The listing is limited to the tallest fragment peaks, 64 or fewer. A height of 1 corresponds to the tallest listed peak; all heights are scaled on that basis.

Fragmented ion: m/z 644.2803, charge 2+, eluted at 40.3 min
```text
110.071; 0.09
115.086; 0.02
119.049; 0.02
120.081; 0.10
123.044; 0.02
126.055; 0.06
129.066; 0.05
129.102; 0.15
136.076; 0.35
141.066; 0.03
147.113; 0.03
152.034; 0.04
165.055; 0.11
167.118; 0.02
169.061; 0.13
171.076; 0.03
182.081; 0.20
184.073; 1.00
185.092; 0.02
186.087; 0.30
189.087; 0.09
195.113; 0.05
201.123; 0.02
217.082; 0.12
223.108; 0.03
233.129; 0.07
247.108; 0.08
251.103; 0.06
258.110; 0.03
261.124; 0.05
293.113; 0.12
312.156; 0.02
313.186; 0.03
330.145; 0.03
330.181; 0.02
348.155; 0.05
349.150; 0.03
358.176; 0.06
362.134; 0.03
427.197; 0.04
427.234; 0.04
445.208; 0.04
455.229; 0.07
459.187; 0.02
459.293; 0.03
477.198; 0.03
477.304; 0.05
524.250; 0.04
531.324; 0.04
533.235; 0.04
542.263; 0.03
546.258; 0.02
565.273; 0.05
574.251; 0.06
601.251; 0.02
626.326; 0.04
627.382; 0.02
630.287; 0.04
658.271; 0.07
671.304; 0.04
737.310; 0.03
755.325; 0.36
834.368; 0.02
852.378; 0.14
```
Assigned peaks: 182.081: y1 +Y; 658.271: y5; 755.325: y6 +P; 852.378: y7 +P; 186.087: b2 +GQ; 349.150: b3 +Y; 533.235: b5 +SP; 630.287: b6 +P; 293.113: y2-H2O; 737.310: y6-H2O; 834.368: y7-H2O; 169.061: b2-NH3; 330.145: YSP-H2O internal; 348.155: YSP internal; 358.176: PPY internal; 445.208: YSPP internal; 455.229: PPPY internal; 477.198: PYSE internal; 542.263: PPPYS internal; 574.251: PPYSE internal; 671.304: PPPYSE internal; 136.076: imm(Y)
Possible identities:
* GQYSPPPYSEY (confidence 0.99)
Modifications: none
Elemental formula: C60H78N12O20
Error: +0.4 ppm
Intensity explained: 44%
Bond coverage: 6 of 10
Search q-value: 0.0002
Protein: Store-operated calcium entry-associated regulatory factor (SARAF, Q96BY9)
Location: 197-207
Organism: Homo sapiens
Measured neutral mass: 1286.546 Da

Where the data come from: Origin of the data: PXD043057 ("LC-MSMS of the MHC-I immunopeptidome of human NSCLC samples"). The sample under study is from Homo sapiens. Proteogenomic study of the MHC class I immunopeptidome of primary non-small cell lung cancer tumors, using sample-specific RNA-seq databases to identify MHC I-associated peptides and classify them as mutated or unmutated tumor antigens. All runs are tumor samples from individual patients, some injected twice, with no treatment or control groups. The sample: material: lung tumor tissue; clinical group: non-small cell lung carcinoma; extract: MHC class I immunoprecipitation (W6/32), eluted peptides. No protease was added before measurement. The instrument was orbitrap.